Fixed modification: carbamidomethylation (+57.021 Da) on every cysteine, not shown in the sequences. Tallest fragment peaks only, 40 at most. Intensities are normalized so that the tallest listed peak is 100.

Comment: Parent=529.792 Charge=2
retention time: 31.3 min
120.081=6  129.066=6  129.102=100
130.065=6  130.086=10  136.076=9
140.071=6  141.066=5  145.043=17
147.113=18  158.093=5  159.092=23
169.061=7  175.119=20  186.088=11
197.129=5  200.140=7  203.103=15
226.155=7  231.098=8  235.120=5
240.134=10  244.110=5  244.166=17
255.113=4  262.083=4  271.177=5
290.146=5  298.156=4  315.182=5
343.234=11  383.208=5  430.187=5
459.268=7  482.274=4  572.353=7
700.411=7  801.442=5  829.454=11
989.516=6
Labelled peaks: 147.11 y1 +K | 244.17 y2 +P | 801.44 y6 | 129.10 y1-18 | 130.09 y1-17 | 226.16 y2-18 | 240.13 b2-18 | 159.09 immonium W
Suggested sequence: KEWGWKPK (fairly high)
Modified residues: none | Formula: C52H75N13O11 | Intensity explained: 45% | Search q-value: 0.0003 | Source protein: NAD-dependent epimerase/dehydratase domain-containing protein (TDE_2401, Q73JL7) | Protein positions: 292-299

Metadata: The biological material was derived from Treponema denticola ATCC 35405. Sample details: strain: ATCC 35405. Proteins were subjected to digestion with trypsin. Note that the data were acquired on Q Exactive with HCD fragmentation.